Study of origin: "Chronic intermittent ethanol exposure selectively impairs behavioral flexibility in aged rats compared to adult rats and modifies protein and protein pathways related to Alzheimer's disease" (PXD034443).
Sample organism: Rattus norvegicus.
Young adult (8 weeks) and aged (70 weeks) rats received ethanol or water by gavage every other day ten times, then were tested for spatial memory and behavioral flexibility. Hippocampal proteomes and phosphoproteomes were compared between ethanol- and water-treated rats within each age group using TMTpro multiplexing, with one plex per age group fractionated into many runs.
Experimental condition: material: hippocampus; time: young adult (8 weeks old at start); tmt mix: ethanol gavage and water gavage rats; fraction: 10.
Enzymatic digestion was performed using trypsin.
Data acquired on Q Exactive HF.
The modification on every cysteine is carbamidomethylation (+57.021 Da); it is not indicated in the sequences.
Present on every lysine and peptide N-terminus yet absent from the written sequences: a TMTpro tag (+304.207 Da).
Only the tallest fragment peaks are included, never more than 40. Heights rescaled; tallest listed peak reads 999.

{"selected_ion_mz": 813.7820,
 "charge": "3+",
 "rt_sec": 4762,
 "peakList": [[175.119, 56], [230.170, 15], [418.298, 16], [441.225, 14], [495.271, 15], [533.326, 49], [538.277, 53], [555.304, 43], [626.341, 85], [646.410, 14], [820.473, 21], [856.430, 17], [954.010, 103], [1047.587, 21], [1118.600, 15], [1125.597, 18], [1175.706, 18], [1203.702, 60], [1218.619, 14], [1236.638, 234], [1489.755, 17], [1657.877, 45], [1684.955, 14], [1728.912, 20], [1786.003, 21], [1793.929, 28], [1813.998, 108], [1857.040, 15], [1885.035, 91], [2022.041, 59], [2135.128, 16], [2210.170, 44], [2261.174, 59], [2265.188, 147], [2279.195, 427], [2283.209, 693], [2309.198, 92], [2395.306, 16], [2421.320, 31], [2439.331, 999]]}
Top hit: LDISSLNRPPSVTEAPPWR (0.99)
Calculated monoisotopic mass: 2438.3242 Da
Error: -0.0 ppm
Bonds covered: 10 of 18
Source protein: Stonin-2 (Ston2, D4AB66)
Species: Rattus norvegicus
Fragment matches:
- 175.119: y1
- 418.298: b1
- 441.225: y3-NH3
- 533.326: b2
- 538.277: y4-NH3
- 555.304: y4
- 626.341: y5
- 646.410: b3
- 820.473: b5
- 856.430: y7
- 954.010: y17²⁺
- 1175.706: a8
- 1203.702: b8
- 1218.619: y11-H2O
- 1236.638: y11
- 1489.755: y13-NH3
- 1684.955: b13
- 1786.003: a14
- 1793.929: y16
- 1813.998: b14
- 1857.040: a15
- 1885.035: b15
- 2022.041: y18
- 2439.331: prec